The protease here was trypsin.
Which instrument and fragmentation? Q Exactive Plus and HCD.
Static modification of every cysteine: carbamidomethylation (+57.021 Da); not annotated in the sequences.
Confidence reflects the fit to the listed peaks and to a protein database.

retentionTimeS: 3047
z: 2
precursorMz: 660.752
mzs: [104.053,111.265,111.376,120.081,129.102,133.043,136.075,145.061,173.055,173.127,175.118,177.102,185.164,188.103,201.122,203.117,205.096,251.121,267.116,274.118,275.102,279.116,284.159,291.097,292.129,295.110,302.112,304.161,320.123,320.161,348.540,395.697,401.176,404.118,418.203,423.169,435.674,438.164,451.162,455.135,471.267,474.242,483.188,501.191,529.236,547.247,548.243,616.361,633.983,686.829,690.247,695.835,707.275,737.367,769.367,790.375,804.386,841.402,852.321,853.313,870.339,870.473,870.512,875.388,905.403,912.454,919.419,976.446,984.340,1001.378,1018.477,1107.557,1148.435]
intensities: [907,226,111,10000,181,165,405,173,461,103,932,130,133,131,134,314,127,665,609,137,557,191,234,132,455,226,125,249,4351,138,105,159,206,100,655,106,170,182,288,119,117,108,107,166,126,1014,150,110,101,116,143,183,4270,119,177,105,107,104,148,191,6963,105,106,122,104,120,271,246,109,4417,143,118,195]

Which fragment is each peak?
175.118 y(1); 304.161 y(2); 418.203 y(3); 547.247 y(4); 707.275 y(5); 870.339 y(6); 435.674 y(6)++; 1001.378 y(7); 501.191 y(7)++; 173.055 b(2); 320.123 b(3); 451.162 b(4); 401.176 y(3)-NH3; 529.236 y(4)-H2O; 690.247 y(5)-NH3; 852.321 y(6)-H2O; 853.313 y(6)-NH3; 302.112 b(3)-H2O; 145.061 a(2); 292.129 a(3); 423.169 a(4); 177.102 GF-CO internal; 205.096 GF internal; 251.121 FM-CO internal; 267.116 MY-CO internal; 279.116 FM internal; 295.110 MY internal; 104.053 imm M; 120.081 imm F; 133.043 imm C(cam); 136.075 imm Y

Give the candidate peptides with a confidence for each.
  DGFMYCENER - 0.99

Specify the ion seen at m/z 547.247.
The m/z 547.247 peak is y(4), meaning the last 4 residues (ENER), charge 1+.

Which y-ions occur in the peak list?
y1, y2, y3, y4, y5, y6 and y7.

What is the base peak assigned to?
The peak at m/z 120.081 is the ion imm F, which here means the immonium ion of phenylalanine.